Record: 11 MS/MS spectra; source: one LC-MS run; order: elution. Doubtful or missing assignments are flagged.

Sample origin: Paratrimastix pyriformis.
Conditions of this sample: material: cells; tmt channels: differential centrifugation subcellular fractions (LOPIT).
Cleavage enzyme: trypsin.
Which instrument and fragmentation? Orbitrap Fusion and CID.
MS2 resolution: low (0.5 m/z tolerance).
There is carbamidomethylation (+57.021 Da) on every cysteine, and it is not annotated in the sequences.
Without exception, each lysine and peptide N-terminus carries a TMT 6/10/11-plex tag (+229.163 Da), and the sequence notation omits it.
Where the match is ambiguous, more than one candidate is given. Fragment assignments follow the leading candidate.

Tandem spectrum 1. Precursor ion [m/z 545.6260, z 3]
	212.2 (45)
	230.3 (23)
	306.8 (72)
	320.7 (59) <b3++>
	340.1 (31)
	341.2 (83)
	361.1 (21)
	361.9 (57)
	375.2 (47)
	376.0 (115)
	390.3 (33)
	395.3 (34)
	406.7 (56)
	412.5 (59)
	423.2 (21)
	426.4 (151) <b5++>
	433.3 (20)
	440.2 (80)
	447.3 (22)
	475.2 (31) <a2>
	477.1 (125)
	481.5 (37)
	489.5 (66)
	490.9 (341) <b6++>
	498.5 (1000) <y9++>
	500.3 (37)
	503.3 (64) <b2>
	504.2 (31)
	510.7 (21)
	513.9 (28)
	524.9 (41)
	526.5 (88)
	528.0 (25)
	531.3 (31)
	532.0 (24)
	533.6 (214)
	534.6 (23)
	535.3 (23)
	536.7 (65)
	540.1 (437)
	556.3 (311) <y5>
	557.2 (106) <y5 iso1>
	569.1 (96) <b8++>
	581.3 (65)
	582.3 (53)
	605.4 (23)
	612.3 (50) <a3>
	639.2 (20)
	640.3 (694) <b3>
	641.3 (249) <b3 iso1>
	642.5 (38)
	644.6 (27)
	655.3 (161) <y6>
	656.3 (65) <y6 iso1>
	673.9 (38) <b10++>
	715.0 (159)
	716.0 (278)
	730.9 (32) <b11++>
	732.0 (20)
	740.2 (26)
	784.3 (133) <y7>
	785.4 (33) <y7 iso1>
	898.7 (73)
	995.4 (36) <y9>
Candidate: CIHPNQ(deam)VGPINR
Certainty: 0.80
Lower-ranked matches: CIHPN(deam)QVGPINR, probability 0.15
Protein: Citrate lyase alpha chain (PAPYR_9652, A0ABQ8U7X2)
Measured neutral mass: 1633.856 Da

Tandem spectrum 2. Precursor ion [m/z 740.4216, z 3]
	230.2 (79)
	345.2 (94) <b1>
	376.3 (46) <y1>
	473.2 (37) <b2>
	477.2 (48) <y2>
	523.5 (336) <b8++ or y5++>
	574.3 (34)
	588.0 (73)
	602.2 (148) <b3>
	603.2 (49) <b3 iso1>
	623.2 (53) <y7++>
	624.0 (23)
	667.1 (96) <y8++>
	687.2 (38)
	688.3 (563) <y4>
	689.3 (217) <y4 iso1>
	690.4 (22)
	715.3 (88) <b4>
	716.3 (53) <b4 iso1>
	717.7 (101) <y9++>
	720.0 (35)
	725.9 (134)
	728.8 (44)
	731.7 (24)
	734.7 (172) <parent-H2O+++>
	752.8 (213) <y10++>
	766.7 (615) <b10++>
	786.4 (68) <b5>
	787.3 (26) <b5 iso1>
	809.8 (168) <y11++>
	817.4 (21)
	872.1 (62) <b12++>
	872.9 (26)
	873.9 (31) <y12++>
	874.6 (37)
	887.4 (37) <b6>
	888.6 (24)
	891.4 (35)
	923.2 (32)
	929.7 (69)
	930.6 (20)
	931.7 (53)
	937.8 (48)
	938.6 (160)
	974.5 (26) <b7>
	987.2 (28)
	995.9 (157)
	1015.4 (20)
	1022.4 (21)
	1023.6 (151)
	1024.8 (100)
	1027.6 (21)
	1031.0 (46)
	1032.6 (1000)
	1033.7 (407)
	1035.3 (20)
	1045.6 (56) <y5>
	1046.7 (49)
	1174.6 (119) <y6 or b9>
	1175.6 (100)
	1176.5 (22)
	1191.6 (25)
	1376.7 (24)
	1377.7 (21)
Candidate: DQQ(deam)IATSAEKPNTK
Certainty: 0.90
Lower-ranked matches: DQ(deam)QIATSAEKPNTK, probability 0.05
Elemental formula: C87[13C]12H166N21[15N]3O32
Theoretical neutral mass: 2218.2414 Da
Explained intensity: 52%
Backbone bonds with an ion: 11 of 13
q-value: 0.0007
Measured neutral mass: 2218.243 Da

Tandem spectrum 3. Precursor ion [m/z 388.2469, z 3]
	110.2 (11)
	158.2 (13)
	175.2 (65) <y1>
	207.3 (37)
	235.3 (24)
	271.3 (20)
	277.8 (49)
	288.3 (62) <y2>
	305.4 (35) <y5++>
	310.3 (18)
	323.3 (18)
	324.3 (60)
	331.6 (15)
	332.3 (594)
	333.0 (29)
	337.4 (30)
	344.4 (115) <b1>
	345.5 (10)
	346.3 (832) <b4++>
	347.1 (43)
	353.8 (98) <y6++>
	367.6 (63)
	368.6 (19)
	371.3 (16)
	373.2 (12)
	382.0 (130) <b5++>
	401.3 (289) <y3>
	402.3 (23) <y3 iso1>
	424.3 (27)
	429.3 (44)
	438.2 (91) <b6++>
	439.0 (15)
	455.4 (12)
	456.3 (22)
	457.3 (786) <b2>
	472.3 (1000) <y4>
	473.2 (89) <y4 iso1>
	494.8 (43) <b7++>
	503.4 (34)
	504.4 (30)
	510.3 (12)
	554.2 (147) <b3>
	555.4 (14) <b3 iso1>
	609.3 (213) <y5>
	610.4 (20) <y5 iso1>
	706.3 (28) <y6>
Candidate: NLPHAILR
Certainty: 0.98
Elemental formula: C50[13C]4H92N15[15N]O12
Theoretical neutral mass: 1161.7185 Da
Explained intensity: 76%
Backbone bonds with an ion: 7 of 7
Measured neutral mass: 1161.719 Da

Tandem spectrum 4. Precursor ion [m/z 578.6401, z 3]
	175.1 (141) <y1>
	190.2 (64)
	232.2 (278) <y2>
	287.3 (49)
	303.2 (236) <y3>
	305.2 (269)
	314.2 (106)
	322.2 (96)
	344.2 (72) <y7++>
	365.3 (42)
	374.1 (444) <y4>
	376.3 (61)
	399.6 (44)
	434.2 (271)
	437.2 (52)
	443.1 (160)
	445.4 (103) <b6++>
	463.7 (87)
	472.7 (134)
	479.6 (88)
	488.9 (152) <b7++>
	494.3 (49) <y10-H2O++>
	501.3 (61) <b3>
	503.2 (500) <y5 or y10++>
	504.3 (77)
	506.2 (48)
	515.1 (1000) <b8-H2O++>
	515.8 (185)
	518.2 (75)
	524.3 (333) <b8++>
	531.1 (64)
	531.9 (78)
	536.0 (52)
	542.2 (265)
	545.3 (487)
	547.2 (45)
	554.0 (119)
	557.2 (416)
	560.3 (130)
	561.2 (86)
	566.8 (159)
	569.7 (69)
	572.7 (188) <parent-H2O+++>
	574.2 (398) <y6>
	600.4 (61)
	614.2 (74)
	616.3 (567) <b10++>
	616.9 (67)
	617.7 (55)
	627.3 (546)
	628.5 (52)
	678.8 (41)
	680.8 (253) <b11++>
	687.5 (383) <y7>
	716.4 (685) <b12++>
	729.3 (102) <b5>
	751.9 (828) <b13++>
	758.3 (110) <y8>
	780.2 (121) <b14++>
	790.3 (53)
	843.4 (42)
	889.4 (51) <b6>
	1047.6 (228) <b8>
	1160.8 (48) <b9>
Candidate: VTAIDCSAIAEAAGR
Certainty: 0.99
Elemental formula: C69[13C]4H125N20[15N]O25S
Theoretical neutral mass: 1732.8981 Da
Explained intensity: 60%
Backbone bonds with an ion: 11 of 14
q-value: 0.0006
Protein: Ubiquitinconjugating enzyme subfamily protein (PAPYR_6789, A0ABQ8UK41)
Measured neutral mass: 1732.898 Da

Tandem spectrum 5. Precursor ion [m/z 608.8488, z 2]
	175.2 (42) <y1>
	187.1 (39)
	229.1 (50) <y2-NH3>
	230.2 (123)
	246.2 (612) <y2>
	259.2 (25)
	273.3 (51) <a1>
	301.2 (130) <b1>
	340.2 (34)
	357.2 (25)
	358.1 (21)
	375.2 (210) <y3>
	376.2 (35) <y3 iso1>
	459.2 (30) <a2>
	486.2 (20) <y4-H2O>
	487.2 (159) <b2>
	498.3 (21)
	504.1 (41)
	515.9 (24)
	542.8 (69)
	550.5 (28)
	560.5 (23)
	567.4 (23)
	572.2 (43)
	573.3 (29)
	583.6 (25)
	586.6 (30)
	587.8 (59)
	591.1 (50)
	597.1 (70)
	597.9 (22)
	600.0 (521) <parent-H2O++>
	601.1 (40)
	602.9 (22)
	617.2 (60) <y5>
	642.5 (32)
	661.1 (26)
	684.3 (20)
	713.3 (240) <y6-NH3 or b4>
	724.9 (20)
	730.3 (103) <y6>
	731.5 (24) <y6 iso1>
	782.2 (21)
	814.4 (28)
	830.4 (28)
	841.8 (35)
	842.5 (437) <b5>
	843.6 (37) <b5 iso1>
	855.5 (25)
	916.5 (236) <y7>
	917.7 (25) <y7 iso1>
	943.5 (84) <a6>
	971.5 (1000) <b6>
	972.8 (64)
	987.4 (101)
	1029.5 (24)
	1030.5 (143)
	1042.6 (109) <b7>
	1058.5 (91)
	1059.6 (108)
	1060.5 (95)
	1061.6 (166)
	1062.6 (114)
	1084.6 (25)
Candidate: AWLLEQ(deam)AR
Certainty: 0.99
Elemental formula: C53[13C]4H90N13[15N]O15
Theoretical neutral mass: 1215.6815 Da
Explained intensity: 67%
Backbone bonds with an ion: 6 of 7
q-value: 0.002
Protein: Aminoacyl-histidine dipeptidase (PAPYR_4967, A0ABQ8UIW2)
Measured neutral mass: 1215.683 Da

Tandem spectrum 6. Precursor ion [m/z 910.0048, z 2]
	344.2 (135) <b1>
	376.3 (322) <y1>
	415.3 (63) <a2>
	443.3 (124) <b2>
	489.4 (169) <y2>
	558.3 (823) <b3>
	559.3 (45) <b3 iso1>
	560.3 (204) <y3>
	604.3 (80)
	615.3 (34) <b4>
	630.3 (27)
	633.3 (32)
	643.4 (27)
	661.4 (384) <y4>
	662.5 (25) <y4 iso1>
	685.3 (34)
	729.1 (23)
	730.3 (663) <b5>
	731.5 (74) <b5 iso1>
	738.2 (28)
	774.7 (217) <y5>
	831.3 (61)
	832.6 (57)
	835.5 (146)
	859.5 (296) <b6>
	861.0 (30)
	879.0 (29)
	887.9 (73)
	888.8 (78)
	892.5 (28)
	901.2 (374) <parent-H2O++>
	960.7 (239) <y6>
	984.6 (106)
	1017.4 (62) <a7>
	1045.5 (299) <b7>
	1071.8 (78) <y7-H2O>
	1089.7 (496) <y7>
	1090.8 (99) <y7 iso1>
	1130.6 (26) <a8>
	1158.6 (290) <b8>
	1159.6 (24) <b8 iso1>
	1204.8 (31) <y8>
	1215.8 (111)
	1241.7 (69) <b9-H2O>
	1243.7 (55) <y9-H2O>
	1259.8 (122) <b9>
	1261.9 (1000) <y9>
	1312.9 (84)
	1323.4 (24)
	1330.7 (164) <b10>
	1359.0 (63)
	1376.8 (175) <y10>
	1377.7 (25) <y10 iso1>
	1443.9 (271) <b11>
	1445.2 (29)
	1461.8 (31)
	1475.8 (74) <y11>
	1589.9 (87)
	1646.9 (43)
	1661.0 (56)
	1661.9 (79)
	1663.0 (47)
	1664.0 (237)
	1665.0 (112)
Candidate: NVDGDEWITAIK
Certainty: 0.99
Elemental formula: C76[13C]8H133N17[15N]2O25
Theoretical neutral mass: 1817.9929 Da
Explained intensity: 80%
Backbone bonds with an ion: 11 of 11
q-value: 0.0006
Protein: YbjN domain-containing protein (PAPYR_1983, A0ABQ8UUJ3)
Measured neutral mass: 1817.995 Da

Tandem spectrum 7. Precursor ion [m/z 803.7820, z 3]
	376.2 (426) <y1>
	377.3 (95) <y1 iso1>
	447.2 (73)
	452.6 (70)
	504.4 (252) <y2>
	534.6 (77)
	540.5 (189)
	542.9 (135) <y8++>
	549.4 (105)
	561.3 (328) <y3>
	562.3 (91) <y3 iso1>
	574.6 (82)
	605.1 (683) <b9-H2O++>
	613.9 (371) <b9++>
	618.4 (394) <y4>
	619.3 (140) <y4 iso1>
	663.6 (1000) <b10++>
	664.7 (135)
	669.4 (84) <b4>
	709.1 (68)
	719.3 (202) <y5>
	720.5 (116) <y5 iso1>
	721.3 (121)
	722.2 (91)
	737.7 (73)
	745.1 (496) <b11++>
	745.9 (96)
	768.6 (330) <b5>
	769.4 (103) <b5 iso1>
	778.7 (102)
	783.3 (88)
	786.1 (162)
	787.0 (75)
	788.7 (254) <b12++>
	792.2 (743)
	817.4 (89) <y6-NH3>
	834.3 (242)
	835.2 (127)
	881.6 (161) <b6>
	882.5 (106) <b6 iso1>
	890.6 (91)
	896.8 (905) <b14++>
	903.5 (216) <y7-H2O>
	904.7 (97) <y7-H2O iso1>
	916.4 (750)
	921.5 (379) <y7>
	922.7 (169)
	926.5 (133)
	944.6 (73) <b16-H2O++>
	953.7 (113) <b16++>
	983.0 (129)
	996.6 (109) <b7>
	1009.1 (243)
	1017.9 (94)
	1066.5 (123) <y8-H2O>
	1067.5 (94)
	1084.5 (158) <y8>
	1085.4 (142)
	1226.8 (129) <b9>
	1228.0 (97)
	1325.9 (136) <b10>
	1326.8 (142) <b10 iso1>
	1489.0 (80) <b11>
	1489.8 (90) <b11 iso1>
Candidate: LNVLVLDTEVYSN(deam)TGGQK
Certainty: 0.95
Elemental formula: C101[13C]8H179N23[15N]2O35
Theoretical neutral mass: 2408.3205 Da
Explained intensity: 65%
Backbone bonds with an ion: 13 of 17
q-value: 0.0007
Protein: Pyruvate:ferredoxin oxidoreductase (PAPYR_12211, A0ABQ8U3W5)
Measured neutral mass: 2408.324 Da

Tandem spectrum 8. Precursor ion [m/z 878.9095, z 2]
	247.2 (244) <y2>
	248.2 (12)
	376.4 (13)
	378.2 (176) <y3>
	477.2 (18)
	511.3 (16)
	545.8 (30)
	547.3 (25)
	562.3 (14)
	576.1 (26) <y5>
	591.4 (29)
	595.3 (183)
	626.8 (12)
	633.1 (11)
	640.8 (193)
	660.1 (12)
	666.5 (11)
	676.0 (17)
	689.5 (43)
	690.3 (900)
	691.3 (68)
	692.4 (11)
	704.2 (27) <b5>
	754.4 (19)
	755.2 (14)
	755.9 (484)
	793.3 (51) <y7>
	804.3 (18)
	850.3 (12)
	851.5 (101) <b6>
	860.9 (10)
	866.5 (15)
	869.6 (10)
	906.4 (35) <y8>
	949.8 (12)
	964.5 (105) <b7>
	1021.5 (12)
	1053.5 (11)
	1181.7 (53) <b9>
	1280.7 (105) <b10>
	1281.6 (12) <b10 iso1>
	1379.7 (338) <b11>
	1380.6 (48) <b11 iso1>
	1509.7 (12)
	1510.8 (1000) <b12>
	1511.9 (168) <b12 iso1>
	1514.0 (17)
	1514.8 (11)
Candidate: CGADAFLGCVVMPM
Certainty: 0.99
Elemental formula: C72[13C]4H122N17[15N]O21S4
Theoretical neutral mass: 1755.8019 Da
Explained intensity: 52%
Backbone bonds with an ion: 7 of 13
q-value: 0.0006
Protein: Acetyl-CoA synthetase (PAPYR_1269, A0ABQ8UX06)
Measured neutral mass: 1755.804 Da

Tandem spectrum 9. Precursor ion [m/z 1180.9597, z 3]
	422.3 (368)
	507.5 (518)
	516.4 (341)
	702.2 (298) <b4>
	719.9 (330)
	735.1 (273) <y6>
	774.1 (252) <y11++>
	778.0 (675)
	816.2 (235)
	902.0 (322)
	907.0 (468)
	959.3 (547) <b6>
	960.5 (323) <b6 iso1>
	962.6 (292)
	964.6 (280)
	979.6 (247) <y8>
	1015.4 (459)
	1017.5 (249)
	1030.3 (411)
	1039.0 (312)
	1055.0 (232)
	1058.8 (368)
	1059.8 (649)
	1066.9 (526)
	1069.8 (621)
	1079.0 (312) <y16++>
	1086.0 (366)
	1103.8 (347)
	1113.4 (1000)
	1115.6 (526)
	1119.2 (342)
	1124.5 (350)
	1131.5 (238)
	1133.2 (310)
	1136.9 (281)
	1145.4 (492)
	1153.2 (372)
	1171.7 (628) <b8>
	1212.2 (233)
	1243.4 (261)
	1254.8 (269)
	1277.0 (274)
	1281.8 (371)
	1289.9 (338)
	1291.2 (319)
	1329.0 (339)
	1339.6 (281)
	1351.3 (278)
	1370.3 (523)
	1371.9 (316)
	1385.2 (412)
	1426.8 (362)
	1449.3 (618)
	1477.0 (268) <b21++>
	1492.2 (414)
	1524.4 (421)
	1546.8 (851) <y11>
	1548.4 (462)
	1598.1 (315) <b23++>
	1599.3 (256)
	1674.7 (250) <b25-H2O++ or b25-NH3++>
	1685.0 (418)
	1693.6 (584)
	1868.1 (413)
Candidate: LAQCQEVLVNDYFLAPLKDEFLENGR isolated at M+1
Certainty: 0.90
Elemental formula: C154[13C]8H253N37[15N]2O47S
Theoretical neutral mass: 3538.8536 Da
Explained intensity: 18%
Backbone bonds with an ion: 9 of 25
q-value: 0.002
Protein: Eukaryotic translation initiation factor 3 subunit E (PAPYR_4895, A0ABQ8UM88)
Measured neutral mass: 3539.857 Da (M+1 peak)

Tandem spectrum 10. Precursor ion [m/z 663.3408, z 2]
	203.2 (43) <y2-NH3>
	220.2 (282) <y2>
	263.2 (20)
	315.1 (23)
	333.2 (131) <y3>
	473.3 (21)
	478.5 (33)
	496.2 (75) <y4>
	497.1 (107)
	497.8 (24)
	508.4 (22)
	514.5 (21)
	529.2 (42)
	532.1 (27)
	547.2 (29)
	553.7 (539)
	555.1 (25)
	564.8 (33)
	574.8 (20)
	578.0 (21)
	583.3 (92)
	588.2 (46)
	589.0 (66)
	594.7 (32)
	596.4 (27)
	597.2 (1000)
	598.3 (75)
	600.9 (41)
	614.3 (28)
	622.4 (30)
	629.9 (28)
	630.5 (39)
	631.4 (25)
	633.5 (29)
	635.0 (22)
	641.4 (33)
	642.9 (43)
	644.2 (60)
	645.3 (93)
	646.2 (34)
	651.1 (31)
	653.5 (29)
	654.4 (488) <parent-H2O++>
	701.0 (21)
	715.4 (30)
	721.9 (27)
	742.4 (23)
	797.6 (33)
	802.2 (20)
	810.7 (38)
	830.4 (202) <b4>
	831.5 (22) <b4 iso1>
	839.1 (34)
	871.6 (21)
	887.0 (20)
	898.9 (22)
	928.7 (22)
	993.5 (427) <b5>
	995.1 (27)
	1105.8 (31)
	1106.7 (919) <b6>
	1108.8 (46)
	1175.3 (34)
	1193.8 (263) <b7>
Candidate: LWDWYLSN
Certainty: 0.99
Elemental formula: C62[13C]4H89N12[15N]O16
Theoretical neutral mass: 1324.6655 Da
Explained intensity: 46%
Backbone bonds with an ion: 4 of 7
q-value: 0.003
Protein: Narbonolide/10-deoxymethynolide synthase PikA1 (PAPYR_8948, A0ABQ8U9J5)
Measured neutral mass: 1324.667 Da

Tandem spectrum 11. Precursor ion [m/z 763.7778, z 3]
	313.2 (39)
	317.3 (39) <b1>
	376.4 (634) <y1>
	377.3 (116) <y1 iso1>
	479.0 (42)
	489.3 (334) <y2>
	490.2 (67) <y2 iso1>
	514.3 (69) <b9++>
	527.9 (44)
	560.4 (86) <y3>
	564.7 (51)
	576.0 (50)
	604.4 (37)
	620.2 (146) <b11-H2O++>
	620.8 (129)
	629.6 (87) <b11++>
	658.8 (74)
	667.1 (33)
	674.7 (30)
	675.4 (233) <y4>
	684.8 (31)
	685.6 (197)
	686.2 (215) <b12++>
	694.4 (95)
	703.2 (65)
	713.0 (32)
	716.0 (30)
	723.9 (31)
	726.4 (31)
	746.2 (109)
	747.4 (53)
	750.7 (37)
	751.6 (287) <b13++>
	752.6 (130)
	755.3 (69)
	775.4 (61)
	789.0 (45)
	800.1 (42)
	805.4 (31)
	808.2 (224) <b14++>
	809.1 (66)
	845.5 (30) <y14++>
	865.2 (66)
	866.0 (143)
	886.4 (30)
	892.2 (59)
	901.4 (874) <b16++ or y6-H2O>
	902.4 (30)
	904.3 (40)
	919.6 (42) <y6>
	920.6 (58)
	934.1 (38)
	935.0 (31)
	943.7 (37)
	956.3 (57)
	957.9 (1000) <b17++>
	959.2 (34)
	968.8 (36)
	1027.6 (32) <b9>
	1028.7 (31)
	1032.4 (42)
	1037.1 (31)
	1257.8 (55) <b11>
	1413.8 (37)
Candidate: SPVSATLAATEIMLN(deam)AIK
Certainty: 0.98
Elemental formula: C96[13C]8H179N21[15N]2O31S
Theoretical neutral mass: 2288.3067 Da
Explained intensity: 65%
Backbone bonds with an ion: 10 of 17
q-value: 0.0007
Protein: deoxyribose-phosphate aldolase (PAPYR_5681, A0ABQ8ULX1)
Measured neutral mass: 2288.312 Da